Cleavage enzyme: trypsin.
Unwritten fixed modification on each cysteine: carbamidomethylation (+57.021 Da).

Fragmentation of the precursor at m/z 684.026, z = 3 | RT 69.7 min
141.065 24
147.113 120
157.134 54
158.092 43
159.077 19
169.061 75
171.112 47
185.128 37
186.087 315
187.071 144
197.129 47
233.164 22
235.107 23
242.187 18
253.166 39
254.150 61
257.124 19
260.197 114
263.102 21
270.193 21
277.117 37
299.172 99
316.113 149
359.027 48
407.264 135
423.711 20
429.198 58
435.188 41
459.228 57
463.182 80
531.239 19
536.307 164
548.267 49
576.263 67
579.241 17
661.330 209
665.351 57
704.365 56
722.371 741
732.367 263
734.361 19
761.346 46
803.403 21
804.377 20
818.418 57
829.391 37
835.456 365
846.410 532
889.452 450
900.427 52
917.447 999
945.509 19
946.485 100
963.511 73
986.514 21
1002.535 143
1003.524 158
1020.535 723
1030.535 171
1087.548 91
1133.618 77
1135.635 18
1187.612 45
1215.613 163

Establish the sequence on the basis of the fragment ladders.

The neutral mass calculated from the precursor m/z 684.026 and charge 3+ is 2049.056 Da.

y series | from C-terminus | start H2O + H+ (19.018):
y1 147.113: +128.095 = K
y2 260.197: +113.084 = L/I
y3 407.264: +147.067 = F
y4 536.307: +129.043 = E
y5 665.351: +129.044 = E
y6 722.371: +57.020 = G
y7 835.456: +113.085 = L/I
y8 963.511: +128.055 = Q
y9 1020.535: +57.024 = G
y10 1133.618: +113.083 = L/I
Gap from the last y ion to MH+: 916.45 = a gap of unknown composition

Reading from the N-terminal end, the b series starts at a proton (1.007):
b2 270.193: +269.186 = tentatively L/I + R, order unknown
b? 661.330: +391.137 = a gap of unknown composition
b? 732.367: +71.037 = A
b? 846.410: +114.043 = N
b? 917.447: +71.037 = A
b? 1030.535: +113.088 = L/I
b? 1087.548: +57.013 = G
b? 1215.613: +128.065 = Q

Putting the steps together: <gap 269.186><gap 391.137>ANALGQLGEEFLK. This is not a full sequence. L = Leu or Ile.

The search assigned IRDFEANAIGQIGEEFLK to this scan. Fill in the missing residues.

269.186 Da is IR, whose residues add up to 269.185.
391.137 Da is DFE, whose residues add up to 391.138.
Its calculated mass is 2049.053 Da, and the precursor gives 2049.056.

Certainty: 99%
Assigned peaks: b8 917.447, y6 722.371, y9 1020.535, b7 846.410, a8 889.452, y7 835.456, int AN 186.087, b6 732.367, b5 661.330, b9 1030.535, y4 536.307, b11 1215.613, int GEE 316.113, int GE 187.071, a9 1002.535, y3 407.264, y1 147.113, y2 260.197, y8-NH3 946.485, int NAI 299.172, b10 1087.548, int DFEA 463.182, y10 1133.618, int GE-H2O 169.061, y8 963.511, int IGEE 429.198, b8++ 459.228, y5 665.351, a7 818.418, y6-H2O 704.365, int AI-CO 157.134, b8-NH3 900.427, int IG 171.112, a11 1187.612, int AN-CO 158.092, b2-NH3 253.166, b7-NH3 829.391, int FE 277.117, int AI 185.128, int DF-CO 235.107, b2 270.193, int DF 263.102, b7++ 423.711, int ANA 257.124, int GE-CO 159.077, y8-H2O 945.509, y2-H2O 242.187